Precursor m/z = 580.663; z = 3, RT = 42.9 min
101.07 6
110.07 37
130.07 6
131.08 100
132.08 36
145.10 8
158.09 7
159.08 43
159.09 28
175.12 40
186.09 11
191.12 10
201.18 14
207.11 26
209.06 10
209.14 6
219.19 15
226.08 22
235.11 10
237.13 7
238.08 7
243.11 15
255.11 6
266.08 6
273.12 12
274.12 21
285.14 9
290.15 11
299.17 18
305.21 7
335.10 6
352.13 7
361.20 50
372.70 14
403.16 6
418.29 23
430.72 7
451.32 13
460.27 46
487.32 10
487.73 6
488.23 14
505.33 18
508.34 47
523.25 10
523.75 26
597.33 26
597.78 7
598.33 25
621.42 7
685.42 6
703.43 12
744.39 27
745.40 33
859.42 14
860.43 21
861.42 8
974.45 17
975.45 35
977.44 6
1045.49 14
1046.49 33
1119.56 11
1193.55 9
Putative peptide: [iTRAQ8plex]-LSPTWDDLGK[iTRAQ8plex] - 0.90
PTMs: an iTRAQ 8-plex tag on the N-terminus and an iTRAQ 8-plex tag on K10; Formula: C65[13C]14H126N18[15N]2O23; Calculated mass: 1738.9715 Da; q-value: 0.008; Order taken from the database: P3-T4, W5-D7
Fragment assignments:
ion	m/z
immonium W	159.09
intact tag	305.21
b1	418.29
y1	451.32
b2-H2O	487.32
b2	505.33
y2	508.34
y3	621.42
b4-H2O	685.42
b4	703.43
b7	1119.56

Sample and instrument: Sample origin: Penaeus vannamei. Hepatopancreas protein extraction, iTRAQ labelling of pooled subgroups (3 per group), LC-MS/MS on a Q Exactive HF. Sample conditions: material: hepatopancreas; treatment: white spot syndrome virus infection; time: 12 h post infection. The peptides come from proteins digested with trypsin. For these measurements the instrument was Q Exactive HF.